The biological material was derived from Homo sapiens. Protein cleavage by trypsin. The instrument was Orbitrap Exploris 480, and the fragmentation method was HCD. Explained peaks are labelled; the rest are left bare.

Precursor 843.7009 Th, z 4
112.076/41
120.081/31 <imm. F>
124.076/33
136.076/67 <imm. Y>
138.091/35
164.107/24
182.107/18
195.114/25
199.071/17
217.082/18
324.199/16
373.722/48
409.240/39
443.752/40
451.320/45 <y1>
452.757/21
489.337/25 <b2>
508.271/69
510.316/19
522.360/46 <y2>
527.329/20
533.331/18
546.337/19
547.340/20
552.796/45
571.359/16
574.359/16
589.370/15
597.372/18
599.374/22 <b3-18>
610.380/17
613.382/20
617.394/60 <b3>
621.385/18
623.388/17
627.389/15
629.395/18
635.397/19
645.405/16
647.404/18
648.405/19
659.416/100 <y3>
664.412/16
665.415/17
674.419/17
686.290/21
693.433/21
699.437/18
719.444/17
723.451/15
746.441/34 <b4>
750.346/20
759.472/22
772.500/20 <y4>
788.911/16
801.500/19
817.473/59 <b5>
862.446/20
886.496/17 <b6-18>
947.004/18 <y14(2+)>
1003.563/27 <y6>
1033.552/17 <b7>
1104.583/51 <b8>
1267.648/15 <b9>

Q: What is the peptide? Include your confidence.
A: (+304.21)-ALQEASEAYLVGLFEDTNLC(+57.02)AIHAK(+304.21) - very high, 99%

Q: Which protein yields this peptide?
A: Histone H3.3 (H3-3A, P84243), residues 92 to 116; it is shared, with other genes numbering 1.

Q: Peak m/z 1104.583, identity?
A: The peak at m/z 1104.583 comes from b8, that is, the first 8 residues (ALQEASEA), charge 1+.

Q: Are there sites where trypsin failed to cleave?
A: None were missed.

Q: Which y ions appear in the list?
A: y1, y2, y3, y4, y6 and y14.